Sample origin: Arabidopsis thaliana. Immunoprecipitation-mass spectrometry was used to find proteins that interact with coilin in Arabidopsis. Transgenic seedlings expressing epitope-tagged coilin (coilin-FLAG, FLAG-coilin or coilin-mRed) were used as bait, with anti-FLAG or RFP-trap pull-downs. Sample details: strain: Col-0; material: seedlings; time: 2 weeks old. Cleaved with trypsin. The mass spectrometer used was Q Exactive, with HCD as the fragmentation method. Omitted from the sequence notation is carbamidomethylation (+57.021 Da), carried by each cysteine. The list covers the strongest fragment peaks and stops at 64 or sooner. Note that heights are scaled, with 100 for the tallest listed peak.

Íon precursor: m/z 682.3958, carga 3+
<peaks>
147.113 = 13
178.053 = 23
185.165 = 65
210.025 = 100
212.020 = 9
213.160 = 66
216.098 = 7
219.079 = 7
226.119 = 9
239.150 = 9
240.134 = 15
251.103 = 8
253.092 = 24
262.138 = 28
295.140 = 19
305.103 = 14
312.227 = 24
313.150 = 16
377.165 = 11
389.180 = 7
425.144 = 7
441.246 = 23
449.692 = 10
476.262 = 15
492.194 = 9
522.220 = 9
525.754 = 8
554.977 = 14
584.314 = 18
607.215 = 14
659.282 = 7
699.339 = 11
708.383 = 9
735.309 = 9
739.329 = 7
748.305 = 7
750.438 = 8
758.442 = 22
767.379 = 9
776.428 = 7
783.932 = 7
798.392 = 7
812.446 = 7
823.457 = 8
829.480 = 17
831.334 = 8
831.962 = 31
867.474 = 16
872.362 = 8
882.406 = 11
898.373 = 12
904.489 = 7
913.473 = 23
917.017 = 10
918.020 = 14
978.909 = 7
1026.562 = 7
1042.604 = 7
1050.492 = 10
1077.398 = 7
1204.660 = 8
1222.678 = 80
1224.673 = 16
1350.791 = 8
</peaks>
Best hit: LVVAPSQKPVITIDHQATK - 0.99
Chemical formula: C92H157N25O27 | Monoisotopic mass: 2044.1681 Da | Intensity explained: 43% | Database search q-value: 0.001 | From protein: Coilin (COIL, Q8RWK8) | Residues: 287-305 | Species: Arabidopsis thaliana | Specificity: one end was not made by the enzyme
Ions assigned:
  147.113 y1
  185.165 a2
  213.160 b2
  295.140 int(PSQ-H2O)
  312.227 b3
  313.150 int(PSQ)
  441.246 int(PSQK)
  584.314 y5
  699.339 y6
  823.457 y15-NH3 2+
  831.962 y15 2+
  867.474 y16 2+
  913.473 y8
  917.017 y17 2+
  1026.562 y9
  1204.660 y11-H2O
  1222.678 y11
  1350.791 y12